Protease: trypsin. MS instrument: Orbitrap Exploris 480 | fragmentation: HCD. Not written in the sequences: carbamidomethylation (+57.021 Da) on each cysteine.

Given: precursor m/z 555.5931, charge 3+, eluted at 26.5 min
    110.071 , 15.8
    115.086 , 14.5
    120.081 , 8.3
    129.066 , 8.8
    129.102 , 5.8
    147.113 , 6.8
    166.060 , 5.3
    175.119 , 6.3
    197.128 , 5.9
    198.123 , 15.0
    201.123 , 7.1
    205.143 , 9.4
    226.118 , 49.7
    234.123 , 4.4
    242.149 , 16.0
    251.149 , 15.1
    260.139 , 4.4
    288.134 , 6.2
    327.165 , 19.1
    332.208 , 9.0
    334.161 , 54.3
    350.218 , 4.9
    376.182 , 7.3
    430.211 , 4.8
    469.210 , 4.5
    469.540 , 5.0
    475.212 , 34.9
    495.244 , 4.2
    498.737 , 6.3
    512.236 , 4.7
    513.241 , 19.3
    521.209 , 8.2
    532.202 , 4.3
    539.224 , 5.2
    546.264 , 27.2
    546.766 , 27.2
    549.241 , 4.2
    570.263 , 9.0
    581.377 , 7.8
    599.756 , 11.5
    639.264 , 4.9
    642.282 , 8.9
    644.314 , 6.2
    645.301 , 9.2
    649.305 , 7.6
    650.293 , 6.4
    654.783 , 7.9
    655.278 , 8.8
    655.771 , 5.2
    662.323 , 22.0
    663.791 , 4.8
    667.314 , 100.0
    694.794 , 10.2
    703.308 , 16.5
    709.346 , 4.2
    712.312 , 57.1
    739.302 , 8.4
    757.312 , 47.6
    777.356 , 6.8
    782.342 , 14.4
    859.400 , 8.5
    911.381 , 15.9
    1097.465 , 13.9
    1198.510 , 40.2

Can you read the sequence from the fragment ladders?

The 3+ precursor at m/z 555.5931 corresponds to a neutral mass of 1663.757 Da.

Reading the y ions from the C-terminus, with water plus a proton (19.018) as the start:
y1 147.113: +128.095 = K
y3 376.182: +229.069 = tentatively D + N, order unknown
y4 513.241: +137.059 = H
y5 570.263: +57.022 = G
y6 667.314: +97.051 = P
y7 782.342: +115.028 = D
y8 911.381: +129.039 = E
y9 1097.465: +186.084 = W
y10 1198.510: +101.045 = T
End of the y ladder to MH+: 466.25 = a gap of unknown composition

Series: b; read from: N-terminus; start: a proton (1.007):
b? 129.066: +128.059 = tentatively Q, or A + G, order unknown
b? 242.149: +113.083 = L/I

Joining the ladders at b 242.149 and y 1198.510: 225.11 = tentatively P + Q, order unknown

Partial sequence: (128.059 Da)L(225.11 Da)TWEDPGH(229.069 Da)K. I and L are not distinguished.

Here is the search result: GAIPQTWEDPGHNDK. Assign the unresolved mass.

128.059 Da is GA, whose residues add up to 128.059.
225.11 Da is PQ, whose residues add up to 225.111.
229.069 Da is ND, whose residues add up to 229.070.
Total: 1663.759 Da calculated, 1663.757 Da from the precursor.

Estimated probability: 0.99
Fragment matches: {"110.071": "imm(H)", "129.066": "b2", "129.102": "y1-H2O", "147.113": "y1", "198.123": "int PQ-CO", "226.118": "int PQ", "242.149": "b3", "260.139": "int TW-CO", "288.134": "int TW", "327.165": "int PQT", "334.161": "y6^2+", "376.182": "y3", "475.212": "y12^3+", "513.241": "y4", "521.209": "int PGHND", "532.202": "int TWED", "549.241": "y9^2+", "570.263": "y5", "599.756": "y10^2+", "642.282": "int PQTWE", "645.301": "b12^2+", "649.305": "y6-H2O", "650.293": "y6-NH3", "654.783": "y11-H2O^2+", "655.278": "y11-NH3^2+", "663.791": "y11^2+", "667.314": "y6", "703.308": "y12-H2O^2+", "712.312": "y12^2+", "757.312": "int PQTWED", "782.342": "y7", "911.381": "y8", "1097.465": "y9", "1198.510": "y10"}